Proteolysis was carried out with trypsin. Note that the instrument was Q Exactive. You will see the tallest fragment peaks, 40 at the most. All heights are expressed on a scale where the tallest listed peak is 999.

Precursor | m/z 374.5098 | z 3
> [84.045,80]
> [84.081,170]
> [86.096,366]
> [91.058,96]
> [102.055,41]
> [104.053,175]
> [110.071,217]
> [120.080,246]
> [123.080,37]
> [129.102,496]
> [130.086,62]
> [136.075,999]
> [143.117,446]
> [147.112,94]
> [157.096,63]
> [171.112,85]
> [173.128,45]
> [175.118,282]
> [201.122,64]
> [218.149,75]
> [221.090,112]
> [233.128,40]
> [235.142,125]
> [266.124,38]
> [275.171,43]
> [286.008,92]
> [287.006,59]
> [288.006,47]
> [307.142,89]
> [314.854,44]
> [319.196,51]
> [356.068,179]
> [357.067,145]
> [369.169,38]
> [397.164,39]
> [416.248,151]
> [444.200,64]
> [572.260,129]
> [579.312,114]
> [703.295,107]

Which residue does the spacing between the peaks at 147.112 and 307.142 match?
The two peaks differ by 160.030; this matches cysteine (C) with carbamidomethylation, residue mass 160.031.

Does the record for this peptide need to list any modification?
Yes, the peptide carries carbamidomethylation on C9.

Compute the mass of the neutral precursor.
1120.508 Da, calculated as (m/z − 1.00728) × 3.

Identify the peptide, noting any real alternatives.
VYGVMGAHC(cam)K, probability 99%

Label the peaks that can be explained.
147.112 → y1
307.142 → y2
444.200 → y3
572.260 → y5
703.295 → y6
129.102 → y1-H2O
130.086 → y1-NH3
235.142 → a2
266.124 → internal-GAH
397.164 → internal-MGAH
84.081 → imm(K-NH3)
104.053 → imm(M)
110.071 → imm(H)
136.075 → imm(Y)